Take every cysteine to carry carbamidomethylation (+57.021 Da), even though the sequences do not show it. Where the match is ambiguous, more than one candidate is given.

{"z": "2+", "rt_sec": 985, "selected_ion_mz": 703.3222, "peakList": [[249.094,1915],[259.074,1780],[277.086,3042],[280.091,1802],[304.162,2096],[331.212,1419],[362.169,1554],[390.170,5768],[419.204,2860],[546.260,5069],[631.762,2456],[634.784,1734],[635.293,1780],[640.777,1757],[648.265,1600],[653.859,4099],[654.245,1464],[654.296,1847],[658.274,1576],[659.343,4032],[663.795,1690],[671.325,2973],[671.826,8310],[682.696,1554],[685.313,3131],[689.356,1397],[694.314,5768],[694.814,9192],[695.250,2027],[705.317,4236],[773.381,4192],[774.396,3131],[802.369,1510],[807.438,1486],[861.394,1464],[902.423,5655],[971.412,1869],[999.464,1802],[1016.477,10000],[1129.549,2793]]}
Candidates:
* M(ox)EINENLQNER (prob. 99%)
Modifications: oxidation on M1; Elemental formula: C55H92N18O23S; Bonds covered: 7 of 10; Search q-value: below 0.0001; Measured neutral mass: 1404.630 Da; Residues the ladder does not order: M1-E2, Q8-N9, E10-R11
Annotation: 304.162 is y2 | 546.260 is y4 | 659.343 is y5 | 773.381 is y6 | 902.423 is y7 | 1016.477 is y8 | 1129.549 is y9 | 277.086 is b2 | 390.170 is b3 | 999.464 is y8-NH3 | 259.074 is b2-H2O | 971.412 is b8-NH3 | 249.094 is a2 | 362.169 is a3 | 694.314 is parent-H2O^2 | 694.814 is parent-NH3^2

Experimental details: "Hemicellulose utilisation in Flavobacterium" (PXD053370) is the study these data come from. The sample material stems from Flavobacterium sp. F52. Recorded for this sample: material: whole cells; medium: minimal A medium with glucose. Digested with trypsin. Instrument: Orbitrap Fusion.